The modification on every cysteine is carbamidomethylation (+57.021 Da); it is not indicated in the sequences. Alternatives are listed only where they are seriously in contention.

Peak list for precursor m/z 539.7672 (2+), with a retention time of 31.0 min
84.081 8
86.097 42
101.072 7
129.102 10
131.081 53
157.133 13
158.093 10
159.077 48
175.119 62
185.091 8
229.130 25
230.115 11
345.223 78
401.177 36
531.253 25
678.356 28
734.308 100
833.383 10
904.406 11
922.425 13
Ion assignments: 734.308: b6, 345.223: y3, 175.119: y1, 401.177: b3, 678.356: y6, 531.253: precursor-NH3^2, 229.130: y2-NH3, 922.425: y8, 904.406: b8, 158.093: y1-NH3, 833.383: b7
Proposed sequence: REDFADVAR
Estimated probability: 99%
Modifications: none
Molecular formula: C45H71N15O16
Monoisotopic mass: 1077.5203 Da
Error: -0.4 ppm
Intensity explained: 67%
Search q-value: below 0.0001
Measured neutral mass: 1077.520 Da
Residues the ladder does not order: E2-D3, F4-D6

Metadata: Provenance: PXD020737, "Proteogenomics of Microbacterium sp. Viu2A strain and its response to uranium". This one is from Microbacterium sp. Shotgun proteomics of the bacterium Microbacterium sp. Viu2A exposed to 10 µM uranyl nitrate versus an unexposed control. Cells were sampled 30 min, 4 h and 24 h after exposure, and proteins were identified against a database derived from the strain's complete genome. The sample: strain: Viu2A. Digested with trypsin. Recorded on Q Exactive HF.